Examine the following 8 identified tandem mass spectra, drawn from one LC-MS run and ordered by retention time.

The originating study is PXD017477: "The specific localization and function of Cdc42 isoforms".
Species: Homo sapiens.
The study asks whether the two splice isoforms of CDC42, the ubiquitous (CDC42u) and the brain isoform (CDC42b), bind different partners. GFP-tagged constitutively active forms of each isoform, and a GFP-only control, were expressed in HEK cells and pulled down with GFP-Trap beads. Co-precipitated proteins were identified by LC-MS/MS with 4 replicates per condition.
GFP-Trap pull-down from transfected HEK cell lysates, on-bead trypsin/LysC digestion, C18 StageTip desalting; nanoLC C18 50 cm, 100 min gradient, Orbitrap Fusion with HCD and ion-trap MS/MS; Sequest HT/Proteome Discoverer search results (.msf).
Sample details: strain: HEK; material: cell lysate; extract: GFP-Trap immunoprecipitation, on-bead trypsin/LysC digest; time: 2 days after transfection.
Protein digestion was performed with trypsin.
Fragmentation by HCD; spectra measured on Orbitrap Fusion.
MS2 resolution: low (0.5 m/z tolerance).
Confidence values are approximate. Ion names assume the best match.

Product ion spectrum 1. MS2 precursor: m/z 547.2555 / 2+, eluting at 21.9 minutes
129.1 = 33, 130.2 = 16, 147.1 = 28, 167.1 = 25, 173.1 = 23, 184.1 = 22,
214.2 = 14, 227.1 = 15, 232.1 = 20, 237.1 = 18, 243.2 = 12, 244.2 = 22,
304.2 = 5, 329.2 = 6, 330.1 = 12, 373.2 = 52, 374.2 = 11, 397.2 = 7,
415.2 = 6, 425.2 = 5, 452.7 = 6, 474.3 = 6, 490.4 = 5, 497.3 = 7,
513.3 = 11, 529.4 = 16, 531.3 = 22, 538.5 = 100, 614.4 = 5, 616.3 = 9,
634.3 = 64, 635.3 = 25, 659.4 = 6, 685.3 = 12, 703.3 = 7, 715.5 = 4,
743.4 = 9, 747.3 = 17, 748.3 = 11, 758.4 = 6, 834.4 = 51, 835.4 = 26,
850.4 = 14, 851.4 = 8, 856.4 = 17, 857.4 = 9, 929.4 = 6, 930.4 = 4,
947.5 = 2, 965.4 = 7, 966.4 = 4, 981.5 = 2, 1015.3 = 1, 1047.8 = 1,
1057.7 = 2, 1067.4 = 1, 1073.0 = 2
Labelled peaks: [(147.1, "y1 +K"), (373.2, "y3 +PE"), (474.3, "y4 +T"), (531.3, "y5 +G"), (634.3, "y6 +C"), (747.3, "y7 +L"), (834.4, "y8 +S"), (965.4, "y9 +M"), (129.1, "y1-H2O"), (513.3, "y5-H2O"), (616.3, "y6-H2O"), (243.2, "b2-NH3"), (329.2, "b3-H2O"), (330.1, "b3-NH3"), (703.3, "b7-H2O"), (929.4, "b9-H2O"), (232.1, "a2"), (538.5, "p-H2O²⁺"), (635.3, "y6 iso1"), (835.4, "y8 iso1"), (966.4, "y9 iso1")]
Putative IDs: {"QMSLCGTPEK": 0.90}

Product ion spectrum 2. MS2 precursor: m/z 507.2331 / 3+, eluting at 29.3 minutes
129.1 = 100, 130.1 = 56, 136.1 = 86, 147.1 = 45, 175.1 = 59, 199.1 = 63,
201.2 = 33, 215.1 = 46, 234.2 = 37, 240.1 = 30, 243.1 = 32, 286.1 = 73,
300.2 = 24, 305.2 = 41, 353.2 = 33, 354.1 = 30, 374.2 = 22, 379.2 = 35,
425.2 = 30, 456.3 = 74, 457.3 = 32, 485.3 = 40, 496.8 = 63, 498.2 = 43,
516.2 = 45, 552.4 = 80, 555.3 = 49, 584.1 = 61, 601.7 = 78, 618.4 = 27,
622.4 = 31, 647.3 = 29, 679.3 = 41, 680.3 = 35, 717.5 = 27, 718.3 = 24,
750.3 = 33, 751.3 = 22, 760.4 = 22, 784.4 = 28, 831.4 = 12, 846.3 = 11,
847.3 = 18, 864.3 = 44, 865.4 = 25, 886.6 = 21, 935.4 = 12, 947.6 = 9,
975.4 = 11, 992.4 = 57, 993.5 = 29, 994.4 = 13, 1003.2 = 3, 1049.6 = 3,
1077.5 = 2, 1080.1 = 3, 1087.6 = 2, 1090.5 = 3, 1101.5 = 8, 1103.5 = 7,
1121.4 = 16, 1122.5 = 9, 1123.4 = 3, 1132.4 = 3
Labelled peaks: [(147.1, "y1 +K"), (379.2, "y3 +CE"), (516.2, "y4 +H"), (679.3, "y5 +Y"), (750.3, "y6 +A"), (864.3, "y7 +N"), (935.4, "y8 +A"), (992.4, "y9 +G"), (496.8, "y9²⁺"), (1121.4, "y10 +E"), (286.1, "b3 +GDL"), (129.1, "y1-H2O"), (846.3, "y7-H2O"), (847.3, "y7-NH3"), (975.4, "y9-NH3"), (1103.5, "y10-H2O"), (136.1, "immonium Y"), (865.4, "y7 iso1"), (993.5, "y9 iso1"), (1122.5, "y10 iso1")]
Putative IDs: {"GDLLEGANAYHCEK": 0.90}

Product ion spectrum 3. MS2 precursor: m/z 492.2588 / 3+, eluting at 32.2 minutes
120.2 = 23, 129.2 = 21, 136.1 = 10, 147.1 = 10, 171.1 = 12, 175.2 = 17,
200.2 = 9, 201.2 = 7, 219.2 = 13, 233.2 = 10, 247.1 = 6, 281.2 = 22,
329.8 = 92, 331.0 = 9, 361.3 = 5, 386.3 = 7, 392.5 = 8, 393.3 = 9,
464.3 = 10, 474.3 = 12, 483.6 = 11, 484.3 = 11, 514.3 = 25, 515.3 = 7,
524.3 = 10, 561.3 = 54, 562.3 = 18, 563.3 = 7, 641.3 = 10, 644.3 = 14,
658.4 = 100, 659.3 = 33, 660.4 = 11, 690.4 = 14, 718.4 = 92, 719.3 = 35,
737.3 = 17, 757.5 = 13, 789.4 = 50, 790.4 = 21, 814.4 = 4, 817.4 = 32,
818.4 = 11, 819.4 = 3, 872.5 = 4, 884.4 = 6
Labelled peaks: [(175.2, "y1 +R"), (393.3, "y3 +SM"), (464.3, "y4 +A"), (561.3, "y5 +P"), (281.2, "y5²⁺"), (658.4, "y6 +P"), (329.8, "y6²⁺"), (757.5, "y7 +V"), (814.4, "y8 +G"), (136.1, "b3²⁺ +RGG"), (514.3, "b6 +VSG"), (718.4, "b8 +FG"), (817.4, "b9 +V"), (641.3, "y6-NH3"), (644.3, "b7-NH3"), (129.2, "a1"), (120.2, "immonium F"), (515.3, "b6 iso1"), (562.3, "y5 iso1"), (659.3, "y6 iso1"), (719.3, "b8 iso1"), (818.4, "b9 iso1")]
Putative IDs: {"RGGVSGFGVPPASMR": 0.99}

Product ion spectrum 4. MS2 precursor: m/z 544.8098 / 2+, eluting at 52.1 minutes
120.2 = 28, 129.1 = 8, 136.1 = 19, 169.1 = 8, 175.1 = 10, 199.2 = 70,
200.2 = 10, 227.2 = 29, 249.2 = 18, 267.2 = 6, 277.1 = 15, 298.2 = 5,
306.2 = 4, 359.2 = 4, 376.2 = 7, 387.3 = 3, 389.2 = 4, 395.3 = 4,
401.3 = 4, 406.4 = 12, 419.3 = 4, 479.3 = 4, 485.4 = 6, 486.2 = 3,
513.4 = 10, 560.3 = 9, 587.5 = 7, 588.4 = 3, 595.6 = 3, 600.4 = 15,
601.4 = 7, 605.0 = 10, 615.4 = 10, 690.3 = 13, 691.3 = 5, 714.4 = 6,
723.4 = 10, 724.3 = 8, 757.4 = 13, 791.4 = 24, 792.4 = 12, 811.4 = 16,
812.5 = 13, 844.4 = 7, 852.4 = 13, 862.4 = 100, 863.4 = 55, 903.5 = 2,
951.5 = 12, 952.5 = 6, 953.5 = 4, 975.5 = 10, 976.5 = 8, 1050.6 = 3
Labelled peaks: [(175.1, "y1 +R"), (401.3, "y3 +LL"), (587.5, "y5 +GE"), (690.3, "y6 +C"), (791.4, "y7 +T"), (862.4, "y8 +A"), (975.5, "y9 +I"), (227.2, "b2 +II"), (298.2, "b3 +A"), (513.4, "y4-NH3"), (844.4, "y8-H2O"), (479.3, "y9-H2O²⁺"), (199.2, "a2"), (588.4, "y5 iso1"), (691.3, "y6 iso1"), (792.4, "y7 iso1"), (863.4, "y8 iso1"), (976.5, "y9 iso1")]
Putative IDs: {"IIATCGELLR": 0.90}

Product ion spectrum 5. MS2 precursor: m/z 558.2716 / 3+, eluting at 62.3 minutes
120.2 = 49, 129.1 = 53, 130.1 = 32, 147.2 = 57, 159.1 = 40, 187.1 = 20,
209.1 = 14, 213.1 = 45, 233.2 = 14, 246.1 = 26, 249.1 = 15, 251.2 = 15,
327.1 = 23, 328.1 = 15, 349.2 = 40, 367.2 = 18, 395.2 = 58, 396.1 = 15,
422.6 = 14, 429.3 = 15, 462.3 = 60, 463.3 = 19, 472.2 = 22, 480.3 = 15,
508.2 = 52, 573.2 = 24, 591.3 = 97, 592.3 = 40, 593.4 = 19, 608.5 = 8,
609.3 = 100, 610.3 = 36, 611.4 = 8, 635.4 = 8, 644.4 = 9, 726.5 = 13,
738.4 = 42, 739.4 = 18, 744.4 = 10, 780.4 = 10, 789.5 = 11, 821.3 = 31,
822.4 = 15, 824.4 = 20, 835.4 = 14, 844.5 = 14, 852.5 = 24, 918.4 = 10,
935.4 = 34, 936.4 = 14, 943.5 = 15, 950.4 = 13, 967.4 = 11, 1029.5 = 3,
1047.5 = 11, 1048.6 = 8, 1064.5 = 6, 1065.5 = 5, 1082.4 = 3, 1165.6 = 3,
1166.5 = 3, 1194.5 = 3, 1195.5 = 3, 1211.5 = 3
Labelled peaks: [(147.2, "y1 +K"), (246.1, "y2 +V"), (349.2, "y3 +C"), (462.3, "y4 +L"), (591.3, "y5 +E"), (738.4, "y6 +F"), (852.5, "y7 +N"), (967.4, "y8 +D"), (1064.5, "y9 +P"), (1165.6, "y10 +T"), (187.1, "b2 +DA"), (395.2, "b4 +AH"), (508.2, "b5 +I"), (609.3, "b6 +T"), (821.3, "b8 +PD"), (935.4, "b9 +N"), (1082.4, "b10 +F"), (1211.5, "b11 +E"), (129.1, "y1-H2O"), (573.2, "y5-H2O"), (835.4, "y7-NH3"), (950.4, "y8-NH3"), (1047.5, "y9-NH3"), (918.4, "b9-NH3"), (1194.5, "b11-NH3"), (159.1, "a2"), (367.2, "a4"), (480.3, "a5"), (120.2, "immonium F"), (396.1, "b4 iso1"), (463.3, "y4 iso1"), (592.3, "y5 iso1"), (610.3, "b6 iso1"), (739.4, "y6 iso1"), (822.4, "b8 iso1"), (936.4, "b9 iso1"), (1048.6, "y9-NH3 iso1")]
Putative IDs: {"DAAHITPDNFELCVK": 0.90}

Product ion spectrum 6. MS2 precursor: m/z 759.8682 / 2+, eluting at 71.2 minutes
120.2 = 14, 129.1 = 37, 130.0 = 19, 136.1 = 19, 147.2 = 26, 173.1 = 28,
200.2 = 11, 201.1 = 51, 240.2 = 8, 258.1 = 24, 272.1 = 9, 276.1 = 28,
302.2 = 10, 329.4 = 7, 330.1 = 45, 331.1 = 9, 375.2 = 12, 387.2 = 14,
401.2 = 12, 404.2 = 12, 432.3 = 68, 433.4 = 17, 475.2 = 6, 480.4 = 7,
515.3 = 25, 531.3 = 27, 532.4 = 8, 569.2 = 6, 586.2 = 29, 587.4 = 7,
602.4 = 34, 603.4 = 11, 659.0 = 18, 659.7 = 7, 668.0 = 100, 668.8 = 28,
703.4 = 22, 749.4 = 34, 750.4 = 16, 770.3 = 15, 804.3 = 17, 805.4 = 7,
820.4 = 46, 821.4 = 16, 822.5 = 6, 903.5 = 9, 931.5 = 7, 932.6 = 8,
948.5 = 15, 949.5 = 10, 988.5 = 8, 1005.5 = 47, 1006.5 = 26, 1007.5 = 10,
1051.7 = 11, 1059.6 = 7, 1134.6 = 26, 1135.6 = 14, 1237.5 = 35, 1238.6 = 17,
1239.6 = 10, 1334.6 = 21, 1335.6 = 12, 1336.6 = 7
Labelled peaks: [(147.2, "y1 +K"), (276.1, "y2 +E"), (375.2, "y3 +V"), (432.3, "y4 +G"), (531.3, "y5 +V"), (602.4, "y6 +A"), (749.4, "y7 +F"), (820.4, "y8 +A"), (948.5, "y9 +Q"), (475.2, "y9²⁺"), (1005.5, "y10 +G"), (1134.6, "y11 +E"), (1237.5, "y12 +C"), (1334.6, "y13 +P"), (668.0, "y13²⁺"), (703.4, "y14²⁺ +A"), (770.3, "b8"), (129.1, "y1-H2O"), (258.1, "y2-H2O"), (931.5, "y9-NH3"), (1059.6, "a11"), (988.5, "b10 or y10-NH3"), (120.2, "immonium F"), (433.4, "y4 iso1"), (532.4, "y5 iso1"), (603.4, "y6 iso1"), (750.4, "y7 iso1"), (821.4, "y8 iso1"), (949.5, "y9 iso1"), (1006.5, "y10 iso1"), (1135.6, "y11 iso1"), (1238.6, "y12 iso1"), (1335.6, "y13 iso1")]
Putative IDs: {"[+42.0106]-AAPCEGQAFAVGVEK": 0.90}

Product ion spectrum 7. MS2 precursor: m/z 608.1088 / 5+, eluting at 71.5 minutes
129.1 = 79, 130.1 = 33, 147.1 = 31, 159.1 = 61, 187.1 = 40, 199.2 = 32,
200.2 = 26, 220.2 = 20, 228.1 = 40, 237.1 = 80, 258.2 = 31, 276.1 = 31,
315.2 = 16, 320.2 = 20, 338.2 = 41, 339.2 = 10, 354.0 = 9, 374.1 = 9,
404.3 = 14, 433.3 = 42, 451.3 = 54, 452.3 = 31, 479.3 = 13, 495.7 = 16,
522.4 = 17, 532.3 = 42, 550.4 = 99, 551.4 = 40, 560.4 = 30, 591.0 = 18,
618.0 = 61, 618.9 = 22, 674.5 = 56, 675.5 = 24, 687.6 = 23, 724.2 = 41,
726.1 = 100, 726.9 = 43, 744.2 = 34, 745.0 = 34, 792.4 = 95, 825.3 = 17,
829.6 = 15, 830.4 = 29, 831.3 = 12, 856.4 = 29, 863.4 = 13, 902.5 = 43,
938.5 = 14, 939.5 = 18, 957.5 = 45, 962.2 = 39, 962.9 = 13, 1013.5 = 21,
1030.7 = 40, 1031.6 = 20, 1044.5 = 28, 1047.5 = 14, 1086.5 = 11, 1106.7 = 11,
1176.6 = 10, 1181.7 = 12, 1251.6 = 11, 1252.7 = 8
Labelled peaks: [(147.1, "y1 +K"), (276.1, "y2 +E"), (404.3, "y3 +K"), (618.0, "y10²⁺"), (674.5, "y11²⁺ +L"), (726.1, "y12²⁺ +C"), (962.2, "y16²⁺"), (1030.7, "y17²⁺ +H"), (687.6, "y17³⁺"), (792.4, "y20³⁺ +SVQ"), (237.1, "b2 +VH"), (338.2, "b3 +T"), (451.3, "b4 +I"), (550.4, "b5 +V"), (744.2, "b13²⁺"), (129.1, "y1-H2O"), (320.2, "b3-H2O"), (433.3, "b4-H2O"), (532.3, "b5-H2O"), (1251.6, "b22-H2O²⁺"), (522.4, "a5"), (560.4, "y14³⁺ or y9²⁺"), (551.4, "b5 iso1")]
Putative IDs: {"VHTIVISVQHDEEVCLDEMRDALKEK": 0.90}

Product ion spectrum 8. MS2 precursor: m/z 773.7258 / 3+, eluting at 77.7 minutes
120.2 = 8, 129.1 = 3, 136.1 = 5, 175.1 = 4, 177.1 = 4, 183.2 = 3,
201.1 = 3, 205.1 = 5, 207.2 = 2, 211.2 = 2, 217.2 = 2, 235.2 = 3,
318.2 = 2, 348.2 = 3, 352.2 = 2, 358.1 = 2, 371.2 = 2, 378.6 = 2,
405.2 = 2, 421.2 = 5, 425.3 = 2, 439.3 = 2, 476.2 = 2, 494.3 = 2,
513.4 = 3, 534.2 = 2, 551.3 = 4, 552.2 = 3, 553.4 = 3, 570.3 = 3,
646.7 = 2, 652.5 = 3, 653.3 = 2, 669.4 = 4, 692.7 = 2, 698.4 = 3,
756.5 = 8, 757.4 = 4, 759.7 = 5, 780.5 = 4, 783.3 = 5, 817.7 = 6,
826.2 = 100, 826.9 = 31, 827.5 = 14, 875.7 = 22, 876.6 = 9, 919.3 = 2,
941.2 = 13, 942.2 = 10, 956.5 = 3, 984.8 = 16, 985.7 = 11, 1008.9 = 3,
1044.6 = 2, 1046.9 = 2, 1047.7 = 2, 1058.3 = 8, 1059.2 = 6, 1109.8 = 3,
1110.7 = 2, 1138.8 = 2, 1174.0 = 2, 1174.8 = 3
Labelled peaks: [(175.1, "y1 +R"), (513.4, "y4 +PQL"), (756.5, "y6 +SR"), (875.7, "y15²⁺"), (941.2, "y16²⁺ +M"), (984.8, "y17²⁺ +S"), (1058.3, "y18²⁺ +F"), (1109.8, "y19²⁺ +C"), (205.1, "b2 +TC"), (352.2, "b3 +F"), (439.3, "b4 +S"), (570.3, "b5 +M"), (652.5, "y5-NH3"), (421.2, "b4-H2O"), (177.1, "a2"), (826.2, "y14²⁺ or b15²⁺"), (120.2, "immonium F"), (757.4, "y6 iso1")]
Putative IDs: {"TCFSMVPALQQELDSRPQLR": 0.90}